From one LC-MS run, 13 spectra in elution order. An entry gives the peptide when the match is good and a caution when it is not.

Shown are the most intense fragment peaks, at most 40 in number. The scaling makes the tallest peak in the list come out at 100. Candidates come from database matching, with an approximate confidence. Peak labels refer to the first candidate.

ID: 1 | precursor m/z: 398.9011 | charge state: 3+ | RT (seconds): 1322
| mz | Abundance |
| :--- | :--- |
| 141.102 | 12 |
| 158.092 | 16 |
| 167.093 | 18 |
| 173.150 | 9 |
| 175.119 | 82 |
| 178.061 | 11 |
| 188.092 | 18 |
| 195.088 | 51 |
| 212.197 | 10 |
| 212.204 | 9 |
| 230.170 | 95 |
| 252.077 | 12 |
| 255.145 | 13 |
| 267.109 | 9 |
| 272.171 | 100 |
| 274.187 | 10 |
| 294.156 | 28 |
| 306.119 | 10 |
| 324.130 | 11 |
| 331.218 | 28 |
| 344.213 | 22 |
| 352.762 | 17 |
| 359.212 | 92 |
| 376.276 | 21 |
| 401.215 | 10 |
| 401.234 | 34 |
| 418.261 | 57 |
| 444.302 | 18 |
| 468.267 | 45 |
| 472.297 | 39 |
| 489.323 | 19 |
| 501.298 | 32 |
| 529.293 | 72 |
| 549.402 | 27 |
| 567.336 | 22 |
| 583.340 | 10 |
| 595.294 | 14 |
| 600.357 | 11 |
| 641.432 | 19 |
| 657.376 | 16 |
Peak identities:
230.170  whole tag
175.119  y(1)
529.293  b(3)
468.267  y(4)
401.234  b(2)
501.298  a(3)
294.156  int VGH
567.336  y(5)
344.213  b(1)
158.092  y(1)-NH3
274.187  y(2)
Putative peptide: (+229.16)-NGQVVGHVR - 0.99
Modifications: a TMT 6/10/11-plex tag on the N-terminus | Mass error: -1.4 ppm | Precursor neutral mass: 1193.681 Da

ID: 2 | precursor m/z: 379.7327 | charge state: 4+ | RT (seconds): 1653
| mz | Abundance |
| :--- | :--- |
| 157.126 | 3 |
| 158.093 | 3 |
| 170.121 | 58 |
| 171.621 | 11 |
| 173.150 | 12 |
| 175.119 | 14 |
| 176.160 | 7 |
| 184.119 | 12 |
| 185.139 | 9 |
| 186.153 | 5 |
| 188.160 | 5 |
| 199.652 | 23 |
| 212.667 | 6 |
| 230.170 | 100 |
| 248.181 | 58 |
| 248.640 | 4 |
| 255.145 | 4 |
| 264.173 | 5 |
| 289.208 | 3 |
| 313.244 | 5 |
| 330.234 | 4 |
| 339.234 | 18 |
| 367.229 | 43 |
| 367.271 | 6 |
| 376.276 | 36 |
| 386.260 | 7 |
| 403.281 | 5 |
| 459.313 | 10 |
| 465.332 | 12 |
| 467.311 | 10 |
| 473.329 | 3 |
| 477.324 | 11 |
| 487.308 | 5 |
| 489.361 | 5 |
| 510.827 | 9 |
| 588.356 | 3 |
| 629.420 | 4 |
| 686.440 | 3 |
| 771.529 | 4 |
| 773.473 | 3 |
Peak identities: -
Putative peptide: no peptide assigned
Precursor neutral mass: 1514.902 Da

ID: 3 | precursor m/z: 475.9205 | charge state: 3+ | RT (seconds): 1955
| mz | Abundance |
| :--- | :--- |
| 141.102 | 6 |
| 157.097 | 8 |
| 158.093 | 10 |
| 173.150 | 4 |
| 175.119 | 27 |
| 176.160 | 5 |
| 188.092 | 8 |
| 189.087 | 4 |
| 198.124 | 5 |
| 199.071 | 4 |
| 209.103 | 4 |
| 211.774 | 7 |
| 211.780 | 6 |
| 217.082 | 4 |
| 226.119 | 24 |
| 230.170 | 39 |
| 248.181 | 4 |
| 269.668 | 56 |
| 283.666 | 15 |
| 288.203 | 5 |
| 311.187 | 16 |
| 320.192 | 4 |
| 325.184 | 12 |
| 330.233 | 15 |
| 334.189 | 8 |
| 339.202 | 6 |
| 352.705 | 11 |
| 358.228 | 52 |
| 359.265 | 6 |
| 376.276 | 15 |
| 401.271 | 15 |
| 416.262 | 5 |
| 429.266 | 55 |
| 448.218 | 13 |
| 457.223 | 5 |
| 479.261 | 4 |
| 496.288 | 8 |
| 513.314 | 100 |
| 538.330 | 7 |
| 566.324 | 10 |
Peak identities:
513.314  y(4)
429.266  b(2)
358.228  b(1)
230.170  whole tag
175.119  y(1)
226.119  int PQ
283.666  b(3)^2
401.271  a(2)
330.233  a(1)
448.218  b(6)-H2O^2
325.184  b(4)-H2O^2
158.093  y(1)-NH3
566.324  b(3)
496.288  y(4)-NH3
334.189  b(4)^2
538.330  a(3)
339.202  int PQL
457.223  b(6)^2
288.203  y(2)
198.124  int PQ-CO
416.262  y(3)
209.103  int AH
Putative peptide: (+229.16)-QAHTMDPQLR - 0.99
Modifications: a TMT 6/10/11-plex tag on the N-terminus | Mass error: -0.0 ppm | Precursor neutral mass: 1424.740 Da

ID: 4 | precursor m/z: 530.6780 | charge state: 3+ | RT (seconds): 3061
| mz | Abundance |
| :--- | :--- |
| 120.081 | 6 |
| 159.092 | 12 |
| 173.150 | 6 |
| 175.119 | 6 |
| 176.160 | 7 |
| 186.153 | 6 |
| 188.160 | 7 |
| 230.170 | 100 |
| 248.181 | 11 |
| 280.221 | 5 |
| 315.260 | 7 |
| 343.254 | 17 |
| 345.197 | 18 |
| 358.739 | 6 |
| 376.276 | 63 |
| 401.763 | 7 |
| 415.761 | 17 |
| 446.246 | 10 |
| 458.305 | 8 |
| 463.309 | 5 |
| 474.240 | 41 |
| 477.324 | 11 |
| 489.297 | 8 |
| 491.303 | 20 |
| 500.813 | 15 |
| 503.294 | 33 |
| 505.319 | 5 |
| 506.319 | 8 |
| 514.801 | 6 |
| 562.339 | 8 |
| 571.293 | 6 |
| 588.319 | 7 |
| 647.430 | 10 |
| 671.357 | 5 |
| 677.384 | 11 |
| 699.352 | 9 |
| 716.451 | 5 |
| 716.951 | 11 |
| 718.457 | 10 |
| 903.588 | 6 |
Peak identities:
230.170  whole tag
376.276  y(1)
415.761  b(3)^2
500.813  b(5)^2
477.324  y(2)
647.430  y(4)
358.739  b(2)^2
Putative peptide: (+229.16)-K(+229.16)ENLGITK(+229.16) - 0.99
Modifications: a TMT 6/10/11-plex tag on the N-terminus, a TMT 6/10/11-plex tag on K1 and a TMT 6/10/11-plex tag on K8 | Mass error: +0.1 ppm | Precursor neutral mass: 1589.012 Da

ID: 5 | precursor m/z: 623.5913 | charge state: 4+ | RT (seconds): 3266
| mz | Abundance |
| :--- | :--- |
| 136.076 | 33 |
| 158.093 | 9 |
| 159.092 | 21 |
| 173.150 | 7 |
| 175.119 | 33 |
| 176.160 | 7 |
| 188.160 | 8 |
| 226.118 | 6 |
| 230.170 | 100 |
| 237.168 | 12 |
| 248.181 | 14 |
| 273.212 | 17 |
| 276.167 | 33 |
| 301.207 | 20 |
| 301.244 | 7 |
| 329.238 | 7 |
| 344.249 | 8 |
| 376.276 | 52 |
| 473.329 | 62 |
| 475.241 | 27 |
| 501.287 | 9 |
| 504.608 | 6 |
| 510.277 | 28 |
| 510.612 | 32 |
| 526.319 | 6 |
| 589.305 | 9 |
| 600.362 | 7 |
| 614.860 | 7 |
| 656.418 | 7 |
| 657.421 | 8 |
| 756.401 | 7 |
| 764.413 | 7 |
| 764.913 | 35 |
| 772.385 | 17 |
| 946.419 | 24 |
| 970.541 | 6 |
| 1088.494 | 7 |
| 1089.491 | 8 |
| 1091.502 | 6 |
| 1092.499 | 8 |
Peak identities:
230.170  whole tag
473.329  y(2)
376.276  y(1)
764.913  b(8)^2
136.076  imm Y
510.612  b(8)^3+i
510.277  b(8)^3
159.092  imm W
237.168  y(2)^2
756.401  b(8)-NH3^2
Putative peptide: (+229.16)-RPK(+229.16)EEEWDPEYTPK(+229.16) - 0.50
Precursor neutral mass: 2490.336 Da

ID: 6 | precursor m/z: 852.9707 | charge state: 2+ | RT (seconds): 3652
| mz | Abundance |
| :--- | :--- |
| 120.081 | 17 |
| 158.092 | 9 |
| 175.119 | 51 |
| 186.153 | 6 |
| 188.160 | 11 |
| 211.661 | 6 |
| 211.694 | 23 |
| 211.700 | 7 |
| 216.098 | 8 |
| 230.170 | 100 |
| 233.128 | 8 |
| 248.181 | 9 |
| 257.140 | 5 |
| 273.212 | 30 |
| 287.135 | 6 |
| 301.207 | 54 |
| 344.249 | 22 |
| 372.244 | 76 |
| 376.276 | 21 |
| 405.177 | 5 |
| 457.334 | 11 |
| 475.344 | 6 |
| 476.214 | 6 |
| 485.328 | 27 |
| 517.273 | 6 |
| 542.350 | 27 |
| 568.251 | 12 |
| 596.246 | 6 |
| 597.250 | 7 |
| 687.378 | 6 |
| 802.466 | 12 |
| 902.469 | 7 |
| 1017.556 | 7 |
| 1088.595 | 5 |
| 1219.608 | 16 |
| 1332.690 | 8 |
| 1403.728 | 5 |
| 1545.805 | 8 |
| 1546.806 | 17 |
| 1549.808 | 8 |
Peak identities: -
Putative peptide: unknown
Precursor neutral mass: 1703.927 Da

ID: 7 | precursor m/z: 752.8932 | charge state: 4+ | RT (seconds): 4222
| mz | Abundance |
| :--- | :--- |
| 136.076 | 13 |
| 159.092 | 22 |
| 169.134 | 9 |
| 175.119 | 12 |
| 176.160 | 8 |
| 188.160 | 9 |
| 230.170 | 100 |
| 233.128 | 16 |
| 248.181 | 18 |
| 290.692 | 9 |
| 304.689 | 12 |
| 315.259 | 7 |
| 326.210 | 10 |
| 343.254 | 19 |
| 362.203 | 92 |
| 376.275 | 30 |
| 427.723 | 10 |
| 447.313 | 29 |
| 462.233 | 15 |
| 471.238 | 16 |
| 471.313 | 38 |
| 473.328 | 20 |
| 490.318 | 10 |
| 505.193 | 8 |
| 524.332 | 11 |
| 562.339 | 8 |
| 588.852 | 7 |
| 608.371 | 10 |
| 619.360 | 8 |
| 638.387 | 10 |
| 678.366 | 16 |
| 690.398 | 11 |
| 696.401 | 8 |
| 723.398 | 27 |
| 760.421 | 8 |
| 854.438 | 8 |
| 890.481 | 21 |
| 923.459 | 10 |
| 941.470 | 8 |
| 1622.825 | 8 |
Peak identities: -
Putative peptide: unidentified
Precursor neutral mass: 3007.544 Da

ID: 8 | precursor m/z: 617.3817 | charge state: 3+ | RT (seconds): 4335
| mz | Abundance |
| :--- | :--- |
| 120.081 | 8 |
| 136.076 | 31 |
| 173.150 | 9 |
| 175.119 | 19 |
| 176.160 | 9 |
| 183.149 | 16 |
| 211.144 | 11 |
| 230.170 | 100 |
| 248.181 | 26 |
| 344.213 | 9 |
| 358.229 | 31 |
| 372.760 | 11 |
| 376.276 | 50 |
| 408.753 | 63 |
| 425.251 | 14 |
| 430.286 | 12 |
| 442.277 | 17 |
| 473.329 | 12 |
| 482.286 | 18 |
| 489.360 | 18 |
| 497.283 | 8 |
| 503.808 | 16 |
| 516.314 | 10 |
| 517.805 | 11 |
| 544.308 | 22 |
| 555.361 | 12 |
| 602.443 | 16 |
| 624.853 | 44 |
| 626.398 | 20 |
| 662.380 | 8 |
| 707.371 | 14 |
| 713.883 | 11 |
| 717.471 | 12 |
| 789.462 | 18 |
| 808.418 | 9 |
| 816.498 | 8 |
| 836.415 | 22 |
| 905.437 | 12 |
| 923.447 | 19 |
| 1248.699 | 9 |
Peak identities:
230.170  whole tag
408.753  b(3)^2
376.276  y(1)
624.853  b(7)^2
482.286  b(4)^2
489.360  y(2)
602.443  y(3)
717.471  y(4)
517.805  b(5)^2
1248.699  b(7)
344.213  b(1)
120.081  imm F
816.498  b(3)
Putative peptide: (+229.16)-NK(+229.16)DFAVDIIK(+229.16) - 0.99
Modifications: a TMT 6/10/11-plex tag on the N-terminus, a TMT 6/10/11-plex tag on K2 and a TMT 6/10/11-plex tag on K10 | Mass error: -2.6 ppm | Precursor neutral mass: 1849.123 Da

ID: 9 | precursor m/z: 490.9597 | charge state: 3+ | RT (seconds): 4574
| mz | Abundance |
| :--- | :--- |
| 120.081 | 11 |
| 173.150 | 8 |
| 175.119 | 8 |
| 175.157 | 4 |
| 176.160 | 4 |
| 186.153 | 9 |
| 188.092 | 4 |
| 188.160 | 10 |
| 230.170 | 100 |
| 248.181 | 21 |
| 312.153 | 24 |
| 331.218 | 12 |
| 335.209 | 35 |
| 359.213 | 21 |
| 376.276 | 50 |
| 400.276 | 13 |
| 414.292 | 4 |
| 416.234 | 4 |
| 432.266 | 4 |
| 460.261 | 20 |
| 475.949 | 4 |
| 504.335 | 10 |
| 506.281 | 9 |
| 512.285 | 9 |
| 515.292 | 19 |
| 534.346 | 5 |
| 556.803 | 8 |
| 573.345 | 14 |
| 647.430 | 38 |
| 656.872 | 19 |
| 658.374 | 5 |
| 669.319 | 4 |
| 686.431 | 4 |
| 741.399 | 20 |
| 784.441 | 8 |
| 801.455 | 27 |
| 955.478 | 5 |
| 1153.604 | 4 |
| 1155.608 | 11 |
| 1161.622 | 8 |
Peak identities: -
Putative peptide: no peptide assigned
Precursor neutral mass: 1469.857 Da

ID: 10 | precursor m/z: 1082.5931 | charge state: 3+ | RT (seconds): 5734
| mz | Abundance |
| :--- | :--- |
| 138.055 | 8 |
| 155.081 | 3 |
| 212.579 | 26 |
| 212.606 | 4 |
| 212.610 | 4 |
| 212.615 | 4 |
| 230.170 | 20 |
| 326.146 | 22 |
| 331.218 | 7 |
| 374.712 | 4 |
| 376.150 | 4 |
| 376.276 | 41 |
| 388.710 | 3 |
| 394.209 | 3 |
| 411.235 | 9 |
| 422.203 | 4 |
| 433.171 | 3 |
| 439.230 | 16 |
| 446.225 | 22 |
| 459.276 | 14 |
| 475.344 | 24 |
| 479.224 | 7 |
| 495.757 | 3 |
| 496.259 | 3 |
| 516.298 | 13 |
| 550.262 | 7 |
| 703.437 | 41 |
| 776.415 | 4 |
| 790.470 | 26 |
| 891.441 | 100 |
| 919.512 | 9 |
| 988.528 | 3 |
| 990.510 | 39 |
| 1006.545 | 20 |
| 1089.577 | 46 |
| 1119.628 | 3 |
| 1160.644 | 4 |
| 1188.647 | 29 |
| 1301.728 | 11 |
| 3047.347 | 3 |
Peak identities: -
Putative peptide: no reliable match
Precursor neutral mass: 3244.757 Da

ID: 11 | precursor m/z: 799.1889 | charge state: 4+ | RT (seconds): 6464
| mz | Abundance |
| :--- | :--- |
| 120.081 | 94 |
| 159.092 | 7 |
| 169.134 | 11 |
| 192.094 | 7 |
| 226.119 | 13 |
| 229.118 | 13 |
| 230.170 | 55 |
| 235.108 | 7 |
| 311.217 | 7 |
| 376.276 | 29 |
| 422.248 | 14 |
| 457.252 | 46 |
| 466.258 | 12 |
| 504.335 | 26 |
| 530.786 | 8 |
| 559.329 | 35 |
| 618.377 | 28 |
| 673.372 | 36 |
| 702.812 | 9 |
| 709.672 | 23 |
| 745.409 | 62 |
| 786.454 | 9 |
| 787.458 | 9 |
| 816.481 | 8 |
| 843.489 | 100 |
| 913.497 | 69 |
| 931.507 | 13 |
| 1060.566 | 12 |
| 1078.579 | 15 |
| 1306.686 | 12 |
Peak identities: -
Putative peptide: no peptide assigned
Precursor neutral mass: 3192.726 Da

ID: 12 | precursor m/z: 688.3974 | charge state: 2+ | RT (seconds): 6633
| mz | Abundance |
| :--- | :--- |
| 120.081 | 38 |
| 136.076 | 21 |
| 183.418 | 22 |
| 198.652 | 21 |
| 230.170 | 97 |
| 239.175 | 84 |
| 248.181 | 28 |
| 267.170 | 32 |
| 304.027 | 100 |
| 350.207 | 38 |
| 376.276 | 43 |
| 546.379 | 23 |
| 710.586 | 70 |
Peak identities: -
Putative peptide: no confident match
Precursor neutral mass: 1374.780 Da

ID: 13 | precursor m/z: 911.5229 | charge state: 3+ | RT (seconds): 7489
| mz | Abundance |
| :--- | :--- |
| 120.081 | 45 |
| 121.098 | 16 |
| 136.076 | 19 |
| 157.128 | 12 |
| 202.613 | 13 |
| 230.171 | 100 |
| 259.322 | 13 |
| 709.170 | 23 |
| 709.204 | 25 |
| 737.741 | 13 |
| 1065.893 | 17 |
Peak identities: -
Putative peptide: unidentified
Precursor neutral mass: 2731.547 Da

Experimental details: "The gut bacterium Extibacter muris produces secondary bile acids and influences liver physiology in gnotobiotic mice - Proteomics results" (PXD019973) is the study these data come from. The biological material was derived from Mus musculus. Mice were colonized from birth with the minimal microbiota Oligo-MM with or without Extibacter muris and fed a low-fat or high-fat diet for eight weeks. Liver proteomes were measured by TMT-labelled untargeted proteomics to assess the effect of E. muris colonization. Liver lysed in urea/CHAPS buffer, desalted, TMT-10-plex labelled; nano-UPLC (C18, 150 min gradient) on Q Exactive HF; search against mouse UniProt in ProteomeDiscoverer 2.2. Cleaved with trypsin. Measurements were performed with Q Exactive HF as the instrument.